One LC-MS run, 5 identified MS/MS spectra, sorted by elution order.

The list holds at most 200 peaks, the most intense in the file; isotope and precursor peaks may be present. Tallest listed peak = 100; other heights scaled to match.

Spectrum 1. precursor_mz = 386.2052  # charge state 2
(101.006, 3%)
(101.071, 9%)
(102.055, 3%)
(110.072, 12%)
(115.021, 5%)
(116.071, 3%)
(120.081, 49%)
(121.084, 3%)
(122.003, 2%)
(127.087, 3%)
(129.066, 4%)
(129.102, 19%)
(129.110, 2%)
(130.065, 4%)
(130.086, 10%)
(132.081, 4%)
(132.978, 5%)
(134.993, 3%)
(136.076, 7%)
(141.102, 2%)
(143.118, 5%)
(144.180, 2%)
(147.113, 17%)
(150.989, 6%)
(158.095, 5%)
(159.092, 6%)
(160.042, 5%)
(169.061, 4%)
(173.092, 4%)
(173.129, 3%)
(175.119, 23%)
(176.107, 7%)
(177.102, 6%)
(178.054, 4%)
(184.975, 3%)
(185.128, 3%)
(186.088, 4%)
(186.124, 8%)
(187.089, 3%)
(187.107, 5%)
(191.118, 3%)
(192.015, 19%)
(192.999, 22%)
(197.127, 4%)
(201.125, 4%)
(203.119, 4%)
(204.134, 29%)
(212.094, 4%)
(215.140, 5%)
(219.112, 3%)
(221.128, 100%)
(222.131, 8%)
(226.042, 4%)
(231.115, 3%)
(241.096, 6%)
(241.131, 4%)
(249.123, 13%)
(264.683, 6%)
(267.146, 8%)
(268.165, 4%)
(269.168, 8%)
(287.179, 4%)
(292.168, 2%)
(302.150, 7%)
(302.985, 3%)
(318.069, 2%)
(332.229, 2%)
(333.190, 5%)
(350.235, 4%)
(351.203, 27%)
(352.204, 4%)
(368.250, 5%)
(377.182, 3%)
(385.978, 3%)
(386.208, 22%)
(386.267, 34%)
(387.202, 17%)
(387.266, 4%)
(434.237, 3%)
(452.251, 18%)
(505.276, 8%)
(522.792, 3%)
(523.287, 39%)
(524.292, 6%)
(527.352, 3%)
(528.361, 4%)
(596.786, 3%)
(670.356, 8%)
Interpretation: TFATFGK, probability 0.99
Calculated mass: 770.3963 Da | Error: -0.6 ppm
Peak annotations: 147.11: y1, 204.13: y2, 351.20: y3, 452.25: y4, 523.29: y5, 670.36: y6, 249.12: b2, 129.10: y1-H2O, 130.09: y1-NH3, 186.12: y2-H2O, 187.11: y2-NH3, 333.19: y3-H2O, 434.24: y4-H2O, 505.28: y5-H2O, 231.12: b2-H2O, 302.15: b3-H2O, 221.13: a2, 292.17: a3, 386.21: prec++, 173.09: internal AT, 191.12: internal FA-CO, 219.11: internal FA, 377.18: internal ATFG, 120.08: Imm-F, 121.08: Imm-F iso1, 222.13: a2 iso1, 352.20: y3 iso1, 524.29: y5 iso1

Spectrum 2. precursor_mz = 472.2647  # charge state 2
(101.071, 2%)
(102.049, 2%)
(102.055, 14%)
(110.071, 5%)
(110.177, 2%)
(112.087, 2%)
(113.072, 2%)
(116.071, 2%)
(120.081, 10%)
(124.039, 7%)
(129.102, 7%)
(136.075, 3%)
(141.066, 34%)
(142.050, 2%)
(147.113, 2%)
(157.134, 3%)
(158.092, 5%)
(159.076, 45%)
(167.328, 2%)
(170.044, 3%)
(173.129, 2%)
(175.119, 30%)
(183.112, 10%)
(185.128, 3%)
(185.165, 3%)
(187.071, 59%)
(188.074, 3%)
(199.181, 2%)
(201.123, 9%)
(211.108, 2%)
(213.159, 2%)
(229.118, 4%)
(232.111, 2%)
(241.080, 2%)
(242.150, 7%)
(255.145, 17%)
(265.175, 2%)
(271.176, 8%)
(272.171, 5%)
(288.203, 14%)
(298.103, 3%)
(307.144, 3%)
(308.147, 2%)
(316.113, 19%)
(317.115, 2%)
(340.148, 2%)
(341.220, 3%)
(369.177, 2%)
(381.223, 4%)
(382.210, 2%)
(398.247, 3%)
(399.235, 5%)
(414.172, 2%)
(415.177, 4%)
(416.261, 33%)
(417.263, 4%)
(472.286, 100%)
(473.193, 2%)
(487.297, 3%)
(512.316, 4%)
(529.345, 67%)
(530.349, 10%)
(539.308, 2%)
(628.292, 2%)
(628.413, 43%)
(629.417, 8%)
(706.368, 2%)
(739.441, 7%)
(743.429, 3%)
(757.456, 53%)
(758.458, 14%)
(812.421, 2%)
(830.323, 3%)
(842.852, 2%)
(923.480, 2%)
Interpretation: GEEVIQLR, probability 0.99
Calculated mass: 942.5134 Da | Error: +1.5 ppm
Peak annotations: 175.12: y1, 288.20: y2, 416.26: y3, 529.35: y4, 265.18: y4++, 628.41: y5, 757.46: y6, 187.07: b2, 316.11: b3, 158.09: y1-NH3, 271.18: y2-NH3, 398.25: y3-H2O, 399.24: y3-NH3, 512.32: y4-NH3, 739.44: y6-H2O, 298.10: b3-H2O, 159.08: a2, 185.17: internal VI-CO, 201.12: internal EV-CO, 211.11: internal EV-H2O, 213.16: internal VI, 229.12: internal EV, 242.15: internal IQ, 341.22: internal VIQ, 101.07: Imm-Q, 102.06: Imm-E, 112.09: Imm-R-NH3, 188.07: b2 iso1, 317.12: b3 iso1, 417.26: y3 iso1, 530.35: y4 iso1, 629.42: y5 iso1, 758.46: y6 iso1

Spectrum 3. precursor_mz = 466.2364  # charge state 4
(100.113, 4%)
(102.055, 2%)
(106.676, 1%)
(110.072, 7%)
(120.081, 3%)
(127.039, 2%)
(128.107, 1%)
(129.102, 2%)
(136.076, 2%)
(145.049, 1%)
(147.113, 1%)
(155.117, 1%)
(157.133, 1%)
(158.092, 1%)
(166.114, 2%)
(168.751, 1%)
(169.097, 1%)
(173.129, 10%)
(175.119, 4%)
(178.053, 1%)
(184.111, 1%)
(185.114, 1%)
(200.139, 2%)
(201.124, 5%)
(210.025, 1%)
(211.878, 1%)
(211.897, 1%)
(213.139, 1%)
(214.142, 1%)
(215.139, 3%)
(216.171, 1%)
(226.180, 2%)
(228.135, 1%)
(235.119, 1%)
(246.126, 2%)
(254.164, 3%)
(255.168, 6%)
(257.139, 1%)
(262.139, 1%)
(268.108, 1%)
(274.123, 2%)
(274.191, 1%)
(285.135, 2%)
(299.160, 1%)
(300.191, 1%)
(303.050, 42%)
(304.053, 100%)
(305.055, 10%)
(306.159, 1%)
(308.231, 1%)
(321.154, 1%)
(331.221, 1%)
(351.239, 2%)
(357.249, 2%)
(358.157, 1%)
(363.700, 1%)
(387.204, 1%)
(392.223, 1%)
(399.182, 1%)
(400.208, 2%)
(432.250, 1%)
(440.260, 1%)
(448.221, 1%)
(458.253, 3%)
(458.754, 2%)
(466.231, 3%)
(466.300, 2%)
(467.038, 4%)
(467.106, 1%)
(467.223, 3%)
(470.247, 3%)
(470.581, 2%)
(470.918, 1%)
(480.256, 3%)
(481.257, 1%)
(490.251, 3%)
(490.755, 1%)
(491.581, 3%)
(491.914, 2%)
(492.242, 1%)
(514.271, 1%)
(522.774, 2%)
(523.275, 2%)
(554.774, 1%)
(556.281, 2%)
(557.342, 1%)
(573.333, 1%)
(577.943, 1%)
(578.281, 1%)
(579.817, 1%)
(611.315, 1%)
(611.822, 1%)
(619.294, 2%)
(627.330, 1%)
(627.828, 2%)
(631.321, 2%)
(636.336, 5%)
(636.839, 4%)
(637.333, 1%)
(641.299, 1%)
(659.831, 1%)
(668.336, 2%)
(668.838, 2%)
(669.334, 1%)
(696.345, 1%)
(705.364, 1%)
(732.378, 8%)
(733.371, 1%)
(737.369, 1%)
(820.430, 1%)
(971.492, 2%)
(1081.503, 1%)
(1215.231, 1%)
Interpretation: LEFHNIETGIM(+15.99)TERR, probability 0.90
Calculated mass: 1860.9152 Da | Error: +0.7 ppm
Peak annotations: 175.12: y1, 331.22: y2, 166.11: y2++, 490.25: y8++, 554.77: y9++, 611.32: y10++, 668.34: y11++, 491.58: y12+++, 641.30: b5, 321.15: b5++, 158.09: y1-NH3, 458.25: y8-CH4SO++, 522.77: y9-CH4SO++, 636.34: y11-CH4SO++, 659.83: y11-NH3++, 737.37: b6-NH3, 215.14: a2, 102.06: Imm-E, 110.07: Imm-H, 120.08: Imm-F, 458.75: y8-CH4SO++ iso1, 490.76: y8++ iso1, 491.91: y12+++ iso1, 523.28: y9-CH4SO++ iso1, 636.84: y11-CH4SO++ iso1, 668.84: y11++ iso1, 669.33: y11++ iso2

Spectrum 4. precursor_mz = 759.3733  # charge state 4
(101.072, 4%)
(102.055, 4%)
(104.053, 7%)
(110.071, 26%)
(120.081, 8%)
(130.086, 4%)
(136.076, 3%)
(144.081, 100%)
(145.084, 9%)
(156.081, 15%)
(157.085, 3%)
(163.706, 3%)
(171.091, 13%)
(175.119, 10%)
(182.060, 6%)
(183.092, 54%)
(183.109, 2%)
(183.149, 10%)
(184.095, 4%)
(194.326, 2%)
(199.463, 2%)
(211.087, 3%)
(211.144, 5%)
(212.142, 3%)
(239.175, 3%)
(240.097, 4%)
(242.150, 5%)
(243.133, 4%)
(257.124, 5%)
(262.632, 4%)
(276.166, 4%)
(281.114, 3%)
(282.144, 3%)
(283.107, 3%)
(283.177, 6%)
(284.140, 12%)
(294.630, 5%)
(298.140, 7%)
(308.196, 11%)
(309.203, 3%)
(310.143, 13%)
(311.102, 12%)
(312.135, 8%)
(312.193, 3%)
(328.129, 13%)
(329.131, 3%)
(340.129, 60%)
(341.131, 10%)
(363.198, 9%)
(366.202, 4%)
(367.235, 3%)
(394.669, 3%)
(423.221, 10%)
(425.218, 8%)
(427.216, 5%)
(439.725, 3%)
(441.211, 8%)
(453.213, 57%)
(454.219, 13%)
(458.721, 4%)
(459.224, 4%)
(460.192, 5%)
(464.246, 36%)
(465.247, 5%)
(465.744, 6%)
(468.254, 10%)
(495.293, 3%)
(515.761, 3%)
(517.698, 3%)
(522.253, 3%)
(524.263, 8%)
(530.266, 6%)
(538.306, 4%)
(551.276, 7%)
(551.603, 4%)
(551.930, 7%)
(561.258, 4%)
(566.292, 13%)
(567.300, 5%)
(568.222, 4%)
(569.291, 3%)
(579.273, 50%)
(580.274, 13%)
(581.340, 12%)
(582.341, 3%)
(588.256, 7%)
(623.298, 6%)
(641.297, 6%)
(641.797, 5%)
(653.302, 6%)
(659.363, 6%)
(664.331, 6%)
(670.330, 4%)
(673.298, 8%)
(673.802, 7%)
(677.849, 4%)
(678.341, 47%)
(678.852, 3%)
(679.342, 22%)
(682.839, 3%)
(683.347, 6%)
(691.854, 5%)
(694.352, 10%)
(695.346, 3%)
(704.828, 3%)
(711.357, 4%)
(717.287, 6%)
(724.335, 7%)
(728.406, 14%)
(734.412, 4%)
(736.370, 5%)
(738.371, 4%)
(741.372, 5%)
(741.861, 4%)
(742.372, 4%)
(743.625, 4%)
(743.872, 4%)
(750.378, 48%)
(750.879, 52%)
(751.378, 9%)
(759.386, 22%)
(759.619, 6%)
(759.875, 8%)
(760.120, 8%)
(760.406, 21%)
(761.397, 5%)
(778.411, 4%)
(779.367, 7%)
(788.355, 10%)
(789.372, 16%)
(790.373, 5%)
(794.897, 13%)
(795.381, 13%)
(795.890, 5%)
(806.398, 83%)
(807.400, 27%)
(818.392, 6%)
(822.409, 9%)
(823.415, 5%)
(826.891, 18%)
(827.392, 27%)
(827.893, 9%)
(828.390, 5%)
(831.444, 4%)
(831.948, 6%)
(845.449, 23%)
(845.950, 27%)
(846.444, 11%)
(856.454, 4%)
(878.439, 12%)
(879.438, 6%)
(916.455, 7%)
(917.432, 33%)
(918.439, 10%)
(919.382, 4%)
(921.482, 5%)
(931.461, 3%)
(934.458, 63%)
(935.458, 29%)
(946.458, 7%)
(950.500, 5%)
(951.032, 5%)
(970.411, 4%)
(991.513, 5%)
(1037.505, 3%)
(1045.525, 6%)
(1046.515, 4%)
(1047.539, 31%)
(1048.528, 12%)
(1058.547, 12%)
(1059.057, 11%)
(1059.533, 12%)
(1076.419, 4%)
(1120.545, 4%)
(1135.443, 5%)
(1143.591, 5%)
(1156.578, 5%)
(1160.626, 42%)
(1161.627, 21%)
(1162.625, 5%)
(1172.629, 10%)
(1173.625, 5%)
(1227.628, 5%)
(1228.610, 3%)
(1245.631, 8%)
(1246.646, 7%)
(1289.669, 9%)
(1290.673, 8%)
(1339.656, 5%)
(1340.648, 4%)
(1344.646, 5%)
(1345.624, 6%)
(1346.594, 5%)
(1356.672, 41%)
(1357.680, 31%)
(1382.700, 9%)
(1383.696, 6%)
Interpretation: RINFQTPGMLSHPPIPITDMAEHM(+15.99)ER, probability 0.90
Calculated mass: 3033.4623 Da | Error: +0.6 ppm
Peak annotations: 175.12: y1, 588.26: y4, 294.63: y4++, 717.29: y5, 394.67: y6++, 919.38: y7, 460.19: y7++, 517.70: y8++, 1135.44: y9, 568.22: y9++, 673.30: y11++, 826.89: y14++, 551.60: y14+++, 659.36: b5, 1045.53: b9, 1245.63: b11, 1382.70: b12, 691.85: b12++, 845.45: b15++, 1058.55: b19++, 262.63: y4-CH4SO++, 653.30: y5-CH4SO, 724.34: y6-CH4SO, 641.30: y11-CH4SO++, 794.90: y14-CH4SO++, 1227.63: b11-H2O, 1228.61: b11-NH3, 682.84: b12-H2O++, 683.35: b12-NH3++, 101.07: Imm-Q, 102.06: Imm-E, 104.05: Imm-M, 110.07: Imm-H, 120.08: Imm-F, 641.80: y11-CH4SO++ iso1, 673.80: y11++ iso1, 827.39: y14++ iso1, 827.89: y14++ iso2, 828.39: y14++ iso3, 845.95: b15++ iso1, 846.44: b15++ iso2, 1059.06: b19++ iso1, 1383.70: b12 iso1

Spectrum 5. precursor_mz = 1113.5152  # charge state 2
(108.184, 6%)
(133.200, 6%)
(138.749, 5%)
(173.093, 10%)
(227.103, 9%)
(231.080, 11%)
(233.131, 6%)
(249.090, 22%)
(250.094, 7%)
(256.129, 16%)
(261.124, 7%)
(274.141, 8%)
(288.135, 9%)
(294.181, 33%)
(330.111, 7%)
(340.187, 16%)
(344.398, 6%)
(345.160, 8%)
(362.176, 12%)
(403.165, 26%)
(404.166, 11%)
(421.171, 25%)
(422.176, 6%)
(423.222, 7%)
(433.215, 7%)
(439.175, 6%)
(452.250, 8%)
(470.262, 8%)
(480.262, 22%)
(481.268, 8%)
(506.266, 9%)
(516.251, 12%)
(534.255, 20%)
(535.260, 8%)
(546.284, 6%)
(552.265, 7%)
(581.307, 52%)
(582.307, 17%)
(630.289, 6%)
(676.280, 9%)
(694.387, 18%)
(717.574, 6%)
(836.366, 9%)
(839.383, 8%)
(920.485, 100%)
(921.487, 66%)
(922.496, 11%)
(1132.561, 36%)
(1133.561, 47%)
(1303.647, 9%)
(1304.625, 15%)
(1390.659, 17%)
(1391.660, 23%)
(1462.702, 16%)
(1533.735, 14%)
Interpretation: TATM(+15.99)LC(+57.02)AASGNPDPEITWFK, probability 0.99
Calculated mass: 2225.0133 Da | Error: +1.1 ppm
Peak annotations: 294.18: y2, 480.26: y3, 581.31: y4, 694.39: y5, 920.49: y7, 1132.56: y9, 1303.65: y11, 1390.66: y12, 173.09: b2, 274.14: b3, 421.17: b4, 534.26: b5, 836.37: b8, 256.13: b3-H2O, 403.17: b4-H2O, 470.26: b5-CH4SO, 516.25: b5-H2O, 630.29: b6-CH4SO, 676.28: b6-H2O, 506.27: a5, 227.10: internal PE, 231.08: internal TM(+15.99)-H2O, 233.13: internal M(+15.99)L-CO, 249.09: internal TM(+15.99), 261.12: internal M(+15.99)L, 288.14: internal TW, 340.19: internal PEI, 345.16: internal LC(+57.02)A, 362.18: internal TM(+15.99)L, 552.27: internal PDPEI, 250.09: internal TM(+15.99) iso1, 404.17: b4-H2O iso1, 422.18: b4 iso1, 481.27: y3 iso1, 535.26: b5 iso1, 582.31: y4 iso1, 921.49: y7 iso1, 922.50: y7 iso2, 1133.56: y9 iso1, 1391.66: y12 iso1

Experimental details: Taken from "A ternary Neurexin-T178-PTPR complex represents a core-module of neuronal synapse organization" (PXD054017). The study covers Mus musculus and Rattus norvegicus. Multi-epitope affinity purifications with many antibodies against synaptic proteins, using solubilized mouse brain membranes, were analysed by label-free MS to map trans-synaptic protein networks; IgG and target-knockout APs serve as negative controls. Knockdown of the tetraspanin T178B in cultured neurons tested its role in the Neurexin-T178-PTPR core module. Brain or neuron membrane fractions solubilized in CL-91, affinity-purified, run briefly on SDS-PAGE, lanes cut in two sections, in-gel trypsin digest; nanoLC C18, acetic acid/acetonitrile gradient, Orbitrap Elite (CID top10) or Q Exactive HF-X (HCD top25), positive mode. enzyme=trypsin.